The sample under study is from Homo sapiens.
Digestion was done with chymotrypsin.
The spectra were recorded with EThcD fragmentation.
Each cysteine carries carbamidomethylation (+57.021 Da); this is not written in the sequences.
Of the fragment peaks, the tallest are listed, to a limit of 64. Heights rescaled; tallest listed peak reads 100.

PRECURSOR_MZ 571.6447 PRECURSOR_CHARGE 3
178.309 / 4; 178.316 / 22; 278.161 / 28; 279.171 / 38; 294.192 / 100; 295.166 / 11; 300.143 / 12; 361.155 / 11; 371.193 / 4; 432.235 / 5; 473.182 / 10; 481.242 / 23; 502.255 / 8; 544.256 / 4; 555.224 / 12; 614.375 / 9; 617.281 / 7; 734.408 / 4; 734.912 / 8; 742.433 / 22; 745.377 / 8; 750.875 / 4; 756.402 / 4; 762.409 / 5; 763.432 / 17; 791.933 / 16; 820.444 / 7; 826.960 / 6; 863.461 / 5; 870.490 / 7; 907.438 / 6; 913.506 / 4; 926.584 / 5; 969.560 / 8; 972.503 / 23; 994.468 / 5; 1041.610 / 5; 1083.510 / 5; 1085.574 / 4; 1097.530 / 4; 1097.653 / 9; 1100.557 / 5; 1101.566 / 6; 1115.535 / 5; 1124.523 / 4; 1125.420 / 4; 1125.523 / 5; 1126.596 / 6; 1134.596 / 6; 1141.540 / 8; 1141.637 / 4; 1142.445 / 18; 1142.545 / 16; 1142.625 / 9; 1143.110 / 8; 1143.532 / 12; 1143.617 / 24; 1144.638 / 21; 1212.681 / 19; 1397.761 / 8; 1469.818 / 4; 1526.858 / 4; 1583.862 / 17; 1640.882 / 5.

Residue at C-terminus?
Residue: tryptophan (W).

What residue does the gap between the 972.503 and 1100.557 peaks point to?
The peaks are 128.054 apart, matching glutamine (Q) with residue mass 128.059.

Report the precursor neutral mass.
1711.912 Da, from (m/z − 1.00728) × 3.

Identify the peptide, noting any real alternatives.
GGNVIRQQVKDNAKW
Posterior probability: 0.99
Next best: n/a

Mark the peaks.
502.255,z4
614.375,c6
617.281,z5
734.408,y12-NH3++
734.912,z12++
742.433,c7
745.377,z6
763.432,c14++
791.933,z13++
820.444,z14++
870.490,c8
969.560,c9
972.503,z8
1097.653,c10
1100.557,z9
1101.566,z9+H
1212.681,c11
1397.761,c13
1469.818,z12+H
1583.862,z13+H
1640.882,z14+H

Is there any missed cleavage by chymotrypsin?
Zero.

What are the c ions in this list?
c6, c7, c8, c9, c10, c11, c13 and c14.